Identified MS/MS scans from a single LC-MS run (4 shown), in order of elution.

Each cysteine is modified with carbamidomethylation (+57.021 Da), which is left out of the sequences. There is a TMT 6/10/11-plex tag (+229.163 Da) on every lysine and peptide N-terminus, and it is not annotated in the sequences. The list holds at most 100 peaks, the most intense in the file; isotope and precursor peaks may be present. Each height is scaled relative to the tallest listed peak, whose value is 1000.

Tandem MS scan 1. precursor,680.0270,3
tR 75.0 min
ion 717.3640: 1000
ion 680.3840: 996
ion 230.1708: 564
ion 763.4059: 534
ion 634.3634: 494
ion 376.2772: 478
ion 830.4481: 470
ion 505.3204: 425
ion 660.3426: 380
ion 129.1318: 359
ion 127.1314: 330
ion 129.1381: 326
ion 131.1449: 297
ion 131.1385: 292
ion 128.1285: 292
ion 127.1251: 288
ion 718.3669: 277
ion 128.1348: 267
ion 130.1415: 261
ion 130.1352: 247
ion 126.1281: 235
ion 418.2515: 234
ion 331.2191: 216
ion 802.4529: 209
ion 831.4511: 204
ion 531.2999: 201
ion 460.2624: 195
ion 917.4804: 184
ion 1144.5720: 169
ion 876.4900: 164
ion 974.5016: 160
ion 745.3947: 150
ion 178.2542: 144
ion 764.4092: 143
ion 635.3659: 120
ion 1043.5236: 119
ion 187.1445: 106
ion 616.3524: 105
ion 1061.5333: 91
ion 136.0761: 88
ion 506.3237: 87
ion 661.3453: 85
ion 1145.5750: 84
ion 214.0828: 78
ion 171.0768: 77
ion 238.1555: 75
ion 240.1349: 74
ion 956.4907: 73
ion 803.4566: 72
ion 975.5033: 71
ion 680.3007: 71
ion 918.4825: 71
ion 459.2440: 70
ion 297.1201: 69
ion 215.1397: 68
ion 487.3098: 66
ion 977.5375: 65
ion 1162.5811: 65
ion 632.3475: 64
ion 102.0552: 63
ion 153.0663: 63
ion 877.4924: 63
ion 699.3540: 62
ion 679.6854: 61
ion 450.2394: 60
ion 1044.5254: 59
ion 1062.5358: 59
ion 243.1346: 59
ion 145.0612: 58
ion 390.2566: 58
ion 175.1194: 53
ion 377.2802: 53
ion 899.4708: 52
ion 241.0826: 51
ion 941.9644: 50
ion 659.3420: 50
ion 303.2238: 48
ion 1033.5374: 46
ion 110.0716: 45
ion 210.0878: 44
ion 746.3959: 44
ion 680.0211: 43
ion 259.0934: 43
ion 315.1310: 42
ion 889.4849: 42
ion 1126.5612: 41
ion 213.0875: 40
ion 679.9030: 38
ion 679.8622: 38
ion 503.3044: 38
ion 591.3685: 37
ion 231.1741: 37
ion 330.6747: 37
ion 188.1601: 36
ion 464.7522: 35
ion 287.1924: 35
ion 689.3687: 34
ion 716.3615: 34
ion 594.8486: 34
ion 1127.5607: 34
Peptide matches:
1. TEAEGLSGSTLEEEK	confident
Modifications: only the fixed ones; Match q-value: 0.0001
Matched peaks: {"102.0552": "imm. E", "126.1281": "reporter", "127.1251": "reporter", "127.1314": "reporter", "128.1285": "reporter", "128.1348": "reporter", "129.1318": "reporter", "129.1381": "reporter", "130.1352": "reporter", "130.1415": "reporter", "131.1385": "reporter", "131.1449": "reporter", "145.0612": "internal SG", "187.1445": "internal TL-CO", "215.1397": "internal TL", "230.1708": "tag ion", "231.1741": "tag ion isotope", "241.0826": "internal EE-H2O", "243.1346": "internal LE", "259.0934": "internal EE", "303.2238": "a1+", "331.2191": "b1+", "376.2772": "y1+", "377.2802": "y1+ isotope", "460.2624": "b2+", "487.3098": "y2-H2O+", "503.3044": "a3+", "505.3204": "y2+", "506.3237": "y2+ isotope", "531.2999": "b3+", "616.3524": "y3-H2O+", "632.3475": "a4+", "634.3634": "y3+", "635.3659": "y3+ isotope", "660.3426": "b4+", "661.3453": "b4+ isotope", "689.3687": "a5+", "699.3540": "b5-H2O+", "717.3640": "b5+", "718.3669": "b5+ isotope", "745.3947": "y4-H2O+", "746.3959": "y4-H2O+ isotope", "763.4059": "y4+", "764.4092": "y4+ isotope", "802.4529": "a6+", "803.4566": "a6+ isotope", "830.4481": "b6+", "831.4511": "b6+ isotope", "876.4900": "y5+", "877.4924": "y5+ isotope", "889.4849": "a7+", "899.4708": "b7-H2O+", "917.4804": "b7+", "918.4825": "b7+ isotope", "956.4907": "b8-H2O+", "974.5016": "b8+", "975.5033": "b8+ isotope", "977.5375": "y6+", "1033.5374": "a9+", "1043.5236": "b9-H2O+", "1044.5254": "b9-H2O+ isotope", "1061.5333": "b9+", "1062.5358": "b9+ isotope", "1144.5720": "b10-H2O+", "1145.5750": "b10-H2O+ isotope", "1162.5811": "b10+"}

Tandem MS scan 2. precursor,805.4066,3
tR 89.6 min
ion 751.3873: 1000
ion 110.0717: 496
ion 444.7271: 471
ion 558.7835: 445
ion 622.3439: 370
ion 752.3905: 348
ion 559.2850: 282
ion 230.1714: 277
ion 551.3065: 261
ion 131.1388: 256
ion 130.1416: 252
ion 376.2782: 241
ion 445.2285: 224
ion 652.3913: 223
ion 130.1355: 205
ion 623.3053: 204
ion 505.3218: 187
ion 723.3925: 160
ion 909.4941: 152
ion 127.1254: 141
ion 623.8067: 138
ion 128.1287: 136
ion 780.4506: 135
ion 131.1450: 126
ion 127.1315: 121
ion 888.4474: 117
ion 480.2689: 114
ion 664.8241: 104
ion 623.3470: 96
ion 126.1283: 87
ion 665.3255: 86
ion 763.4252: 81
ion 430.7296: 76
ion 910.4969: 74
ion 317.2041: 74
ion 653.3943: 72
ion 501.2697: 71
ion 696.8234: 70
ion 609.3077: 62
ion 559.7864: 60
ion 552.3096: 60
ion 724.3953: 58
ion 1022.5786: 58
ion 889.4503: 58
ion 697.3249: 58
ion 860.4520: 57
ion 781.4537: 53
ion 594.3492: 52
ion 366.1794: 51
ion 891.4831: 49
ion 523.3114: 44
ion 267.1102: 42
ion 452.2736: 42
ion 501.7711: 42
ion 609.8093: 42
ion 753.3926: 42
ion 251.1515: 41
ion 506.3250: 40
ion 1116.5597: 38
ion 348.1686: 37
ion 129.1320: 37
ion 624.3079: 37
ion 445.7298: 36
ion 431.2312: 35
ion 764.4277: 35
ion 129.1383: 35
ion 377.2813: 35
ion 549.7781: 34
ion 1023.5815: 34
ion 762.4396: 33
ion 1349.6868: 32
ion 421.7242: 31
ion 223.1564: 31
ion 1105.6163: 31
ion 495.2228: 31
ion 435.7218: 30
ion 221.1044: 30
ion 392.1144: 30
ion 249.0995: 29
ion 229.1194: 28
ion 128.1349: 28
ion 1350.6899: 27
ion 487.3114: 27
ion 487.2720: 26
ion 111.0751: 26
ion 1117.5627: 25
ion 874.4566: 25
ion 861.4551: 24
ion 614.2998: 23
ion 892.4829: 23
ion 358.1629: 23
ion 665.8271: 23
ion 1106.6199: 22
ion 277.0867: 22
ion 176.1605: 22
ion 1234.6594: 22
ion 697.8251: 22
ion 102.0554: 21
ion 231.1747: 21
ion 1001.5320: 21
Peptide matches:
1. SYAAEHLDEM(ox)IEQFEK	confident
Modifications: oxidation on M10; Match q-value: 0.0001
Matched peaks: {"102.0554": "imm. E", "110.0717": "imm. H", "111.0751": "imm. H isotope", "126.1283": "reporter", "127.1254": "reporter", "127.1315": "reporter", "128.1287": "reporter", "128.1349": "reporter", "129.1320": "reporter", "129.1383": "reporter", "130.1355": "reporter", "130.1416": "reporter", "131.1388": "reporter", "131.1450": "reporter", "223.1564": "internal HL-CO", "229.1194": "internal LD", "230.1714": "tag ion", "231.1747": "tag ion isotope", "249.0995": "internal EH-H2O", "251.1515": "internal HL", "267.1102": "internal EH", "277.0867": "internal EM(ox)", "317.2041": "b1+", "358.1629": "internal LDE", "366.1794": "internal HLD", "376.2782": "y1+", "377.2813": "y1+ isotope", "392.1144": "internal DEM(ox)", "435.7218": "b6-H2O++", "444.7271": "b6++", "445.2285": "b6++ isotope", "445.7298": "b6++ 2nd isotope", "452.2736": "a2+", "480.2689": "b2+", "487.3114": "y2-H2O+", "495.2228": "internal EHLD", "501.2697": "b7++", "501.7711": "b7++ isotope", "505.3218": "y2+", "506.3250": "y2+ isotope", "523.3114": "a3+", "549.7781": "b8-H2O++", "551.3065": "b3+", "552.3096": "b3+ isotope", "558.7835": "b8++", "559.2850": "b8++ isotope", "559.7864": "b8++ 2nd isotope", "594.3492": "a4+", "614.2998": "b9-H2O++", "622.3439": "b4+", "623.3053": "b9++", "623.3470": "b4+ isotope", "623.8067": "b9++ isotope", "624.3079": "b9++ 2nd isotope", "652.3913": "y3+", "653.3943": "y3+ isotope", "696.8234": "b10++", "697.3249": "b10++ isotope", "697.8251": "b10++ 2nd isotope", "723.3925": "a5+", "724.3953": "a5+ isotope", "751.3873": "b5+", "752.3905": "b5+ isotope", "753.3926": "b5+ 2nd isotope", "762.4396": "y4-H2O+", "763.4252": "y4-NH3+", "764.4277": "y4-NH3+ isotope", "780.4506": "y4+", "781.4537": "y4+ isotope", "860.4520": "a6+", "861.4551": "a6+ isotope", "888.4474": "b6+", "889.4503": "b6+ isotope", "891.4831": "y5-H2O+", "892.4829": "y5-H2O+ isotope", "909.4941": "y5+", "910.4969": "y5+ isotope", "1001.5320": "b7+", "1022.5786": "y6+", "1023.5815": "y6+ isotope", "1105.6163": "y7-CH4SO+", "1106.6199": "y7-CH4SO+ isotope", "1116.5597": "b8+", "1117.5627": "b8+ isotope", "1234.6594": "y8-CH4SO+", "1349.6868": "y9-CH4SO+", "1350.6899": "y9-CH4SO+ isotope"}

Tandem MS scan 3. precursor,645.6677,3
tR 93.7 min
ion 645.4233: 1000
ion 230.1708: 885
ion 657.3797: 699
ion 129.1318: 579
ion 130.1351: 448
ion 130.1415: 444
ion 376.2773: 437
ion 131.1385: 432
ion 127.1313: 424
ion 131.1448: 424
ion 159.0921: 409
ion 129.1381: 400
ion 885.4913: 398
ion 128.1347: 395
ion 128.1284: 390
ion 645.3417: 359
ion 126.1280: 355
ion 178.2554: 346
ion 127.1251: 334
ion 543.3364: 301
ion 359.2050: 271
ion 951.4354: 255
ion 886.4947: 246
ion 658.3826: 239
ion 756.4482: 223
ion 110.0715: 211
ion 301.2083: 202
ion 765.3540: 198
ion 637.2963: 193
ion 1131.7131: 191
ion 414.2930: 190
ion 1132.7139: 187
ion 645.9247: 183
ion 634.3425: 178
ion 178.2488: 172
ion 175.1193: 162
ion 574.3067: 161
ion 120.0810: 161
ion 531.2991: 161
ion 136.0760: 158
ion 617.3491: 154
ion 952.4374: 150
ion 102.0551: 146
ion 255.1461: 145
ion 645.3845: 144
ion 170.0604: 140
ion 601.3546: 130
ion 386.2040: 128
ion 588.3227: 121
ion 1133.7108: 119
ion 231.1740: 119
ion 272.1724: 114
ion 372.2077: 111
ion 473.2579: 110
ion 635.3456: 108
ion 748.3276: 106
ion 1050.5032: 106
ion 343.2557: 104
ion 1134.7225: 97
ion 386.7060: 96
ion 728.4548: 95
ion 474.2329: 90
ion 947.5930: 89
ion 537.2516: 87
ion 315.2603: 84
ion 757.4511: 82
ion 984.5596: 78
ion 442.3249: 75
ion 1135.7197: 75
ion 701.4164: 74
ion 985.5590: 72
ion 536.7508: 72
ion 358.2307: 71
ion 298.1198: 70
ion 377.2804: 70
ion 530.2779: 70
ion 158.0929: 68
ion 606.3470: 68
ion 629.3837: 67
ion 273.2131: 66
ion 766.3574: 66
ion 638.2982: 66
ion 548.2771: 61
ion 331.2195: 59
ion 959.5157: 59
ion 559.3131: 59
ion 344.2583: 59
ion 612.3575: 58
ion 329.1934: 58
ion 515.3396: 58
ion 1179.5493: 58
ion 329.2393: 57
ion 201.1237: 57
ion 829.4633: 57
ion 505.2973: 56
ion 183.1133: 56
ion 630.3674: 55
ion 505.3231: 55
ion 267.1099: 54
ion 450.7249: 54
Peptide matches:
1. ALENVEVWQYDSPR	confident
Modifications: only the fixed ones; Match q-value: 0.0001
Matched peaks: {"102.0551": "imm. E", "126.1280": "reporter", "127.1251": "reporter", "127.1313": "reporter", "128.1284": "reporter", "128.1347": "reporter", "129.1318": "reporter", "129.1381": "reporter", "130.1351": "reporter", "130.1415": "reporter", "131.1385": "reporter", "131.1448": "reporter", "136.0760": "imm. Y", "158.0929": "y1-NH3+", "159.0921": "imm. W", "175.1193": "y1+", "230.1708": "tag ion", "231.1740": "tag ion isotope", "255.1461": "y2-NH3+", "272.1724": "y2+", "273.2131": "a1+", "301.2083": "b1+", "359.2050": "y3+", "414.2930": "b2+", "474.2329": "y4+", "515.3396": "a3+", "543.3364": "b3+", "629.3837": "a4+", "637.2963": "y5+", "638.2982": "y5+ isotope", "657.3797": "b4+", "658.3826": "b4+ isotope", "728.4548": "a5+", "748.3276": "y6-NH3+", "756.4482": "b5+", "757.4511": "b5+ isotope", "765.3540": "y6+", "766.3574": "y6+ isotope", "885.4913": "b6+", "886.4947": "b6+ isotope", "951.4354": "y7+", "952.4374": "y7+ isotope", "984.5596": "b7+", "985.5590": "b7+ isotope", "1050.5032": "y8+", "1179.5493": "y9+"}

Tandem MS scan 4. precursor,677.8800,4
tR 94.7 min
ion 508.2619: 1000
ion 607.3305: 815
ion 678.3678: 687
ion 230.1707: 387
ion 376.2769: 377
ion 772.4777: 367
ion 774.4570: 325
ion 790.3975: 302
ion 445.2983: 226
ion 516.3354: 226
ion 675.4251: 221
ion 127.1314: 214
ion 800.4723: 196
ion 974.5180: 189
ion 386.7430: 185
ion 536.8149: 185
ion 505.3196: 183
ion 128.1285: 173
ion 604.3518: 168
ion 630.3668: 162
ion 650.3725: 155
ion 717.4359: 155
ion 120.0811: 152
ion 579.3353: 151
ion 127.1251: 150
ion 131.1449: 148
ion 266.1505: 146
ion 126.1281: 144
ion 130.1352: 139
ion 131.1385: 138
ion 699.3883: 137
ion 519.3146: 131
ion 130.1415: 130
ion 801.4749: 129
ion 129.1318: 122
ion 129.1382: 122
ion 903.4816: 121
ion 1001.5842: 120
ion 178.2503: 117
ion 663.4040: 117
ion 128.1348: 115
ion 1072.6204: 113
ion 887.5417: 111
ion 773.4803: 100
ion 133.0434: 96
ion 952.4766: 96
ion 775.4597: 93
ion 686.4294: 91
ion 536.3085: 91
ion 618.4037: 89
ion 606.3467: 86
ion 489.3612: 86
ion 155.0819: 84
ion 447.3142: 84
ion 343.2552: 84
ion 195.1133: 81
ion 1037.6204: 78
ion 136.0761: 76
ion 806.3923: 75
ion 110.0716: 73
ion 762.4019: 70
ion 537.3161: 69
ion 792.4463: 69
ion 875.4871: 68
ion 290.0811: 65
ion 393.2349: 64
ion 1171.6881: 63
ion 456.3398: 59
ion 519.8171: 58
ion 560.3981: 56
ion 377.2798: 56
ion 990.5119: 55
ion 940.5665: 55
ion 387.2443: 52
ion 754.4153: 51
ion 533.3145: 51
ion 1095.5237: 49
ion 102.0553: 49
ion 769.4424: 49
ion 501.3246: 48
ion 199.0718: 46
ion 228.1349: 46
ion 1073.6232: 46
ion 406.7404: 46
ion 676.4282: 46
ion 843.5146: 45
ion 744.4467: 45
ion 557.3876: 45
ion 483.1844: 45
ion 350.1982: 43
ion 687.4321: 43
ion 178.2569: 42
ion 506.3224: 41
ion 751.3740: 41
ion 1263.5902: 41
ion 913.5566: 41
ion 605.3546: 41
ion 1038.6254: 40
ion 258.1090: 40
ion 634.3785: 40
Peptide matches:
1. TTTALGLNAVQEAGDPPAPGIEK	confident
Modifications: only the fixed ones; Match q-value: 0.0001
Matched peaks: {"102.0553": "imm. E", "126.1281": "reporter", "127.1251": "reporter", "127.1314": "reporter", "128.1285": "reporter", "128.1348": "reporter", "129.1318": "reporter", "129.1382": "reporter", "130.1352": "reporter", "130.1415": "reporter", "131.1385": "reporter", "131.1449": "reporter", "230.1707": "tag ion", "258.1090": "internal EAG", "266.1505": "internal PPA", "376.2769": "y1+", "377.2798": "y1+ isotope", "386.7430": "y5++", "387.2443": "y5++ isotope", "505.3196": "y2+", "506.3224": "y2+ isotope", "519.3146": "y8++", "519.8171": "y8++ isotope", "533.3145": "b3+", "604.3518": "b4+", "605.3546": "b4+ isotope", "618.4037": "y3+", "675.4251": "y4+", "676.4282": "y4+ isotope", "717.4359": "b5+", "772.4777": "y5+", "773.4803": "y5+ isotope", "774.4570": "b6+", "775.4597": "b6+ isotope", "843.5146": "y6+", "887.5417": "b7+", "940.5665": "y7+", "1001.5842": "b8+", "1037.6204": "y8+", "1038.6254": "y8+ isotope", "1072.6204": "b9+", "1073.6232": "b9+ isotope", "1171.6881": "b10+"}

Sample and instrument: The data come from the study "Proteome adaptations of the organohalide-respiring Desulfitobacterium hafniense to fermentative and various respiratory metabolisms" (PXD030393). The sample originates from Desulfitobacterium hafniense DCB-2. Sample conditions: strain: DCB-2; material: cells; extract: OFF-Gel peptide fraction; fraction: 01. The digestion used trypsin. Precursors were fragmented using HCD; instrument: Orbitrap Fusion Lumos.